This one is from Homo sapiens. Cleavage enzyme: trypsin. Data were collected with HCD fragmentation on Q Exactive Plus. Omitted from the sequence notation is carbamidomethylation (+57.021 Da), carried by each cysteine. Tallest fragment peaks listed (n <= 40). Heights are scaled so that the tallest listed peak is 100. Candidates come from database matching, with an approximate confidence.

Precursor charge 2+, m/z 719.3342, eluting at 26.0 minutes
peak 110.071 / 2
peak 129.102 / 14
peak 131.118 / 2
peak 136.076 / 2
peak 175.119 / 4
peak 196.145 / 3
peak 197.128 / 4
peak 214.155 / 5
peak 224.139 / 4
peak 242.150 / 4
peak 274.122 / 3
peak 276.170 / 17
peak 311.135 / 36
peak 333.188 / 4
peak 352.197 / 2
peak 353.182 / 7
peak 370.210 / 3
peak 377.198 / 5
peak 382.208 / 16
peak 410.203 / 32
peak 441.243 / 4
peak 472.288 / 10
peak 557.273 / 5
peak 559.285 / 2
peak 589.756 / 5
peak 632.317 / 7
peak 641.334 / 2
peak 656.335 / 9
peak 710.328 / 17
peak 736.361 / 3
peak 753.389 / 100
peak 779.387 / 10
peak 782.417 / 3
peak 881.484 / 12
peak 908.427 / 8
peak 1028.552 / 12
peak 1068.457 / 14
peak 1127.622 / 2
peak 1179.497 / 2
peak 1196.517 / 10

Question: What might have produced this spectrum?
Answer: QLQCEFCPVTR
Est. probability: 0.99
Competing matches: none found

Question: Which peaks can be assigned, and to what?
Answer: 175.119 [y1], 276.170 [y2], 472.288 [y4], 632.317 [y5], 779.387 [y6], 908.427 [y7], 1068.457 [y8], 1196.517 [y9], 242.150 [b2], 370.210 [b3], 1179.497 [y9-NH3], 589.756 [y9-H2O²⁺], 224.139 [b2-H2O], 352.197 [b3-H2O], 353.182 [b3-NH3], 214.155 [a2], 710.328 [precursor-H2O²⁺]

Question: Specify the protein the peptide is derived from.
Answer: U2 small nuclear ribonucleoprotein auxiliary factor 35 kDa subunit-related protein 1 (ZRSR2P1, Q15695), residues 301 to 311 (other genes whose proteins hold it: 1).

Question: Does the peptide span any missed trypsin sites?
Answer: No missed sites.